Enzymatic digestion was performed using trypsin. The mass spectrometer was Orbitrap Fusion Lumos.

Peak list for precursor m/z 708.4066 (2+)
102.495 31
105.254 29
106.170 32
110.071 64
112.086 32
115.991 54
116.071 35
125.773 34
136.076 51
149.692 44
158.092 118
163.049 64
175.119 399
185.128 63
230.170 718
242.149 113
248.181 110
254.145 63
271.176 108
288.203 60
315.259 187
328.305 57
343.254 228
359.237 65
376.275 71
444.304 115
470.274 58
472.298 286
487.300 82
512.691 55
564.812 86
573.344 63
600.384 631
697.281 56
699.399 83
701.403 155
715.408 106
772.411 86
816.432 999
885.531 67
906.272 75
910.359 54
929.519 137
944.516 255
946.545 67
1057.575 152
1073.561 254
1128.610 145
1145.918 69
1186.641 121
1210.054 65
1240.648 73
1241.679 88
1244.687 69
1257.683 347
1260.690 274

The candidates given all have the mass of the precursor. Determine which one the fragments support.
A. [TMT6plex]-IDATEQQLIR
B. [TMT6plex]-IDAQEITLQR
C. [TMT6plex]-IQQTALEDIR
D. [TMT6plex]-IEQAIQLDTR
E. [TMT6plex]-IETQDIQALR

Choose E, [TMT6plex]-IETQDIQALR. Matched b and y ion counts: 6 for A, 4 for B, 6 for C, 6 for D and 17 for E.

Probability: 0.99
Ions assigned: 816.43 b5+, 230.17 tag ion, 600.38 y5+, 175.12 y1+, 472.30 b2+, 944.52 y8+, 1073.56 y9+, 343.25 b1+, 315.26 a1+, 701.40 b4+, 1057.58 b7+, 1128.61 b8+, 929.52 b6+, 158.09 y1-NH3+, 444.30 a2+, 242.15 internal IQ, 271.18 y2-NH3+, 715.41 y6+, 1241.68 b9+, 699.40 parent-H2O++, 487.30 y4+, 359.24 y3+, 573.34 b3+, 185.13 internal AL, 288.20 y2+, 470.27 y4-NH3+, 112.09 Imm-R-NH3